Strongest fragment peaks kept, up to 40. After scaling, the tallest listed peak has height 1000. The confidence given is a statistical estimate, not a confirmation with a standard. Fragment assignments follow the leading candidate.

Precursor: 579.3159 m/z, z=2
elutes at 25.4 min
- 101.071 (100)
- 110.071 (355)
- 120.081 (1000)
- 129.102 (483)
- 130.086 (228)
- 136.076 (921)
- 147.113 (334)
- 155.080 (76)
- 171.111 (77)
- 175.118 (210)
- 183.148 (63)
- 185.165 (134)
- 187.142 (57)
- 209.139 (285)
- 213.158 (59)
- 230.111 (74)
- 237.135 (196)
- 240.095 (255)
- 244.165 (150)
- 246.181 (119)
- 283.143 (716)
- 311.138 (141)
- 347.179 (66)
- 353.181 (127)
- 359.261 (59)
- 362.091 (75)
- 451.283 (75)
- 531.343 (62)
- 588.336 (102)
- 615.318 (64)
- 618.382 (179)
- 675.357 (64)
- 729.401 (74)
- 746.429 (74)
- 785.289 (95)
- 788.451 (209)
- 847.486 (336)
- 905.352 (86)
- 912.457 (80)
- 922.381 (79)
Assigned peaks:
y1 +K 147.113
y2 +V 246.181
y3 +I 359.261
y5 +TA 531.343
y6 +S 618.382
y7 +Q 746.429
y8 +T 847.486
b2 +FY 311.138
b8 912.457
y1-H2O 129.102
y1-NH3 130.086
y7-NH3 729.401
a2 283.143
int IV-CO 185.165
int IV 213.158
int TQ 230.111
Q immonium 101.071
F immonium 120.081
Y immonium 136.076
Candidate: FYTQSTAIVK [very high, 99%]
Modifications: none
Precursor error: +3.8 ppm
Matched intensity: 65%
Source protein: Glutathione transferase (PCOR1329_LOCUS30921, A0ABN9SMR7)
Measured neutral mass: 1156.617 Da
Residues the ladder does not order: F1-Y2, T6-A7

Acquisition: Sample source (organism): Prorocentrum donghaiense. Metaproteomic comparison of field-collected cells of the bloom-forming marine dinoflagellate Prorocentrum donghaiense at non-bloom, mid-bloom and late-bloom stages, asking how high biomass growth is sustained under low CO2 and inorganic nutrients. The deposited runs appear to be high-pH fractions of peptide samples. The sample: material: cells (field phytoplankton); setting: coastal sea, dinoflagellate bloom area; extract: tryptic peptides, high-pH reversed-phase fraction. Digestion: trypsin. Which instrument and fragmentation? Q Exactive HF and HCD.